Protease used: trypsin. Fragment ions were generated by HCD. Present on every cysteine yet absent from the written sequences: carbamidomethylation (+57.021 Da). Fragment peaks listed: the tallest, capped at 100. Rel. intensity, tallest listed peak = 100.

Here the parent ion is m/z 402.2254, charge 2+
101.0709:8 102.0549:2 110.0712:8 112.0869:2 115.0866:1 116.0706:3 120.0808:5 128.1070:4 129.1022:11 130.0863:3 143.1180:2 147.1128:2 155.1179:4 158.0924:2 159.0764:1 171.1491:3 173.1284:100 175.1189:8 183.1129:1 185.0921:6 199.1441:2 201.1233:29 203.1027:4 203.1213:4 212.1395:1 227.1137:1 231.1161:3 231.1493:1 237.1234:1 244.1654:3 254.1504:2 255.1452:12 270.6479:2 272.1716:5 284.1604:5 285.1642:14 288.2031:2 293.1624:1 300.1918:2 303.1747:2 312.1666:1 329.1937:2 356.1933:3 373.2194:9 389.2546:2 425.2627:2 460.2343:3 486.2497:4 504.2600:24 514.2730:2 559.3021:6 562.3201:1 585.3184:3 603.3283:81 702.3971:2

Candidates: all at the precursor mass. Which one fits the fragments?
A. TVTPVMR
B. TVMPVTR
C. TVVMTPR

C fits best.

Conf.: very strong, 99%
Ion assignments: 175.1189 [y1], 272.1716 [y2], 373.2194 [y3], 504.2600 [y4], 603.3283 [y5], 702.3971 [y6], 201.1233 [b2], 300.1918 [b3], 158.0924 [y1-17], 255.1452 [y2-17], 356.1933 [y3-17], 486.2497 [y4-18], 585.3184 [y5-18], 293.1624 [y5-18^2], 183.1129 [b2-18], 514.2730 [b5-18], 173.1284 [a2], 171.1491 [VV-28 internal], 199.1441 [VV internal], 203.1213 [VM-28 internal], 231.1161 [VM internal], 112.0869 [R-17 immonium]